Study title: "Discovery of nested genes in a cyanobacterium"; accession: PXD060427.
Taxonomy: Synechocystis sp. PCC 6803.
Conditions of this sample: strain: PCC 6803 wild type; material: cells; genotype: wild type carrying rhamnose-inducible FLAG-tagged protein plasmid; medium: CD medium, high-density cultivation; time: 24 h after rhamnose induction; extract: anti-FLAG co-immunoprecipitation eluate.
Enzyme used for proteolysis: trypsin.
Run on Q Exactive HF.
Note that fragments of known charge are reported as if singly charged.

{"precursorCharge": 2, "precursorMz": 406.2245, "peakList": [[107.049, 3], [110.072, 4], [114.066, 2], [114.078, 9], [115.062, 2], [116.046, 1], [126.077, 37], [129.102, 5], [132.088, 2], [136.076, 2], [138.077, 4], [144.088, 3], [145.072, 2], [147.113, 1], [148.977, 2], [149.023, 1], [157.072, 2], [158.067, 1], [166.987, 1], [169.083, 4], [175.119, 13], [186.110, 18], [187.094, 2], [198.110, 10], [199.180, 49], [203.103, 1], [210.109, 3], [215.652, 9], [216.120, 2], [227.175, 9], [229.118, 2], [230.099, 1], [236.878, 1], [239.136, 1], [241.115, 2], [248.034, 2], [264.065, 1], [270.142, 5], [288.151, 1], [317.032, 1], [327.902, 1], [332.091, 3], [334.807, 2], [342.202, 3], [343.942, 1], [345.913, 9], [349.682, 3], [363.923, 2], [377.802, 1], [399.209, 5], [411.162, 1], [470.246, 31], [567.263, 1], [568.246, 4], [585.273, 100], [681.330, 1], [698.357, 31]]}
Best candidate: ILDASHR (secure)
Modifications: none
Monoisotopic mass: 810.4348 Da
Precursor error: -0.4 ppm
Backbone bonds with an ion: 5 of 6
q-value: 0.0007
Protein match: Glyceraldehyde-3-phosphate dehydrogenase 2 (gap2, P80505)
Taxon: Synechocystis sp.
Measured neutral mass: 810.434 Da
Explained peaks: y1 (175.119) | y3 (399.209) | y4 (470.246) | y5 (585.273) | y6 (698.357) | y6 2+ (349.682) | b2 (227.175) | b3 (342.202) | y5-H2O (567.263) | y5-NH3 (568.246) | y6-NH3 (681.330) | a2 (199.180) | internal LD (229.118) | internal DASH (411.162) | immonium H (110.072)